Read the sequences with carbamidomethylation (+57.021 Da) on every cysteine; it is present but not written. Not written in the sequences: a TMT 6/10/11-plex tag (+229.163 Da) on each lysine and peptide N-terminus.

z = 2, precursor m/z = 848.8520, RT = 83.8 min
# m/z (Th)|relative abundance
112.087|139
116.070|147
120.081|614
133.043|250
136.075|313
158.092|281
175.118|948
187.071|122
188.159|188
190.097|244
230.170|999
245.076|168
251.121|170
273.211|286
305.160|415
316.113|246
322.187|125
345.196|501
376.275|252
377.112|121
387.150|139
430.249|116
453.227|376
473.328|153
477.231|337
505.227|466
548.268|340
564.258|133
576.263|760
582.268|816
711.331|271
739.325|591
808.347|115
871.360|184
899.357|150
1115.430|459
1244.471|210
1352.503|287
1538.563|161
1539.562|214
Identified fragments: 175.118 (y1 +R); 322.187 (y2 +F); 453.227 (y3 +M); 582.268 (y4 +E); 1352.503 (y10); 345.196 (b1 +D); 505.227 (b2 +C); 576.263 (b3 +A); 739.325 (b4 +Y); 899.357 (b5 +C); 1115.430 (b7 +TD); 1244.471 (b8 +E); 158.092 (y1-NH3); 305.160 (y2-NH3); 564.258 (y4-H2O); 477.231 (a2); 548.268 (a3); 711.331 (a4); 871.360 (a5); 245.076 (int DE); 377.112 (int CTD); 112.087 (imm R-NH3); 120.081 (imm F); 133.043 (imm C(cam)); 136.075 (imm Y); 230.170 (cleaved tag)
Leading candidate: DCAYCTDEMFR (99%)
Modified residues: only the fixed ones; Error: +0.0 ppm; Bonds covered: 9 of 10; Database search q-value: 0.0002; From protein: Integrin beta-4 (ITGB4, P16144); Taxon: Homo sapiens; Observed mass: 1695.689 Da; Stretches of unproven order: T6-D7

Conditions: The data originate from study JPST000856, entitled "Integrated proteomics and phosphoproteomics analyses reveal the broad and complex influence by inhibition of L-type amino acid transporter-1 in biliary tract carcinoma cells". Taxonomy: Homo sapiens. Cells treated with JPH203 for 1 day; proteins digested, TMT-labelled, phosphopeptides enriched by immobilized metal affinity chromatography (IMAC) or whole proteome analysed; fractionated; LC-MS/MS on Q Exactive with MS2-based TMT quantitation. The sample: strain: KKU-213; material: biliary tract cancer cells; extract: whole proteome. Proteins were cut into peptides with trypsin. The experiment used Q Exactive as its mass spectrometer.